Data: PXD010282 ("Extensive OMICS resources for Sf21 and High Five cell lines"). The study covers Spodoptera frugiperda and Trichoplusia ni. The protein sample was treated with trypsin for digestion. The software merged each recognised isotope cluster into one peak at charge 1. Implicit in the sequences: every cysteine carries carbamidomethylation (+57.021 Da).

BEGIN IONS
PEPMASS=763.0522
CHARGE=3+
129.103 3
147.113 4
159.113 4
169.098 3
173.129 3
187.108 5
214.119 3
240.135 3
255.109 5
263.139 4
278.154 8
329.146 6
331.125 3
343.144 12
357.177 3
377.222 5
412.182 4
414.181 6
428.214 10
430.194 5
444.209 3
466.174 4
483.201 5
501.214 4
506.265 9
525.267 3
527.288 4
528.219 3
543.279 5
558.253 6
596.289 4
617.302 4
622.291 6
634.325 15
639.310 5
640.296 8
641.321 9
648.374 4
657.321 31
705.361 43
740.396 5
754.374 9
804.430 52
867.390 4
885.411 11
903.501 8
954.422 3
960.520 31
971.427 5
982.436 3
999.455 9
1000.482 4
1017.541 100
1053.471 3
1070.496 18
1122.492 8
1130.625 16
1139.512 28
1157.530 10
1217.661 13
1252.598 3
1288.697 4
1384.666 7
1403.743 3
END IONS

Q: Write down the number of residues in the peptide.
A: 23 residues long.

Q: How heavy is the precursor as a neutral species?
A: A neutral mass of 2286.135 Da follows from (m/z − 1.00728) × 3.

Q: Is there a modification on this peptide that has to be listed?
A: No, nothing to report.

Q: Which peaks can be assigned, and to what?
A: 147.113 y1+ +K; 278.154 y2+ +M; 377.222 y3+ +V; 506.265 y4+ +E; 634.325 y5+ +Q; 705.361 y6+ +A; 804.430 y7+ +V; 903.501 y8+ +V; 960.520 y9+ +G; 1017.541 y10+ +G; 1130.625 y11+ +I; 1217.661 y12+ +S; 1288.697 y13+ +A; 187.108 b2+ +VS; 430.194 b5+ +AGD; 543.279 b6+ +L; 657.321 b7+ +N; 754.374 b8+ +P; 885.411 b9+ +M; 999.455 b10+ +N; 1070.496 b11+ +A; 1157.530 b12+ +S; 1384.666 b15+ +IGG; 129.103 y1-H2O+; 617.302 y5-NH3+; 169.098 b2-H2O+; 240.135 b3-H2O+; 412.182 b5-H2O+; 525.267 b6-H2O+; 639.310 b7-H2O+; 640.296 b7-NH3+; 982.436 b10-NH3+; 1053.471 b11-NH3+; 1139.512 b12-H2O+; 1252.598 b13-H2O+; 159.113 a2+; 214.119 GGV internal; 329.146 AQE internal; 331.125 SAGD internal; 343.144 NPM internal; 357.177 QEV internal; 414.181 PMNA internal; 428.214 VAQE internal; 501.214 PMNAS internal

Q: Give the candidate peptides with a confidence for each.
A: VSAGDLNPMNASIGGVVAQEVMK (very strong)

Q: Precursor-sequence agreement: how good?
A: Referenced to the computed m/z of 763.0522, the error is 0.0 ppm.

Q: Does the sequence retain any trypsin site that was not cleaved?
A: Missed cleavages: none.